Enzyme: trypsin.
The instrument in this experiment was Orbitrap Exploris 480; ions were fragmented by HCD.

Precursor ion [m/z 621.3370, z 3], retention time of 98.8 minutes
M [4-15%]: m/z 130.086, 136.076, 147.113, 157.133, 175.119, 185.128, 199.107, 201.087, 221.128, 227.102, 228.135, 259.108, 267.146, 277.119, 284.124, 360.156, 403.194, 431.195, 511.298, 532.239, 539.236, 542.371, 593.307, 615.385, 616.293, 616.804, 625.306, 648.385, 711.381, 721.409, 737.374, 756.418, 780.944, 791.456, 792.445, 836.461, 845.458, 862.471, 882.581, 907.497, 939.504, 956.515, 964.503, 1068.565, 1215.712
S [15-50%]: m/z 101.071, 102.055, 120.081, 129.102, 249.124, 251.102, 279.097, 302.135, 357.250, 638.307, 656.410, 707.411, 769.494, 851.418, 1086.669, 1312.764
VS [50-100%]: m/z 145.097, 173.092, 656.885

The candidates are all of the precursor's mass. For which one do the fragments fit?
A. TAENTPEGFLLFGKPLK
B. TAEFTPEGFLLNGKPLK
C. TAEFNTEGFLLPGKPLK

B fits best.

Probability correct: 99%
Assigned peaks: 147.113 is y1, 357.250 is y3, 542.371 is y5, 656.410 is y6, 769.494 is y7, 882.581 is y8, 1086.669 is y10, 1215.712 is y11, 1312.764 is y12, 656.885 is y12^2+, 707.411 is y13^2+, 780.944 is y14^2+, 845.458 is y15^2+, 173.092 is b2, 302.135 is b3, 129.102 is y1-H2O, 130.086 is y1-NH3, 836.461 is y15-H2O^2+, 284.124 is b3-H2O, 431.195 is b4-H2O, 532.239 is b5-H2O, 145.097 is a2, 199.107 is internal-TP, 201.087 is internal-AE, 221.128 is internal-FT-CO, 227.102 is internal-PE, 228.135 is internal-LN, 249.124 is internal-FT, 259.108 is internal-EF-H2O, 277.119 is internal-EF, 102.055 is imm E, 120.081 is imm F
Another precursor seems to contribute: DYINVVC(cam)GFR [z=2] - 175.119 is y1, 279.097 is b2, 539.236 is y4, 638.307 is y5, 737.374 is y6, 851.418 is y7, 964.503 is y8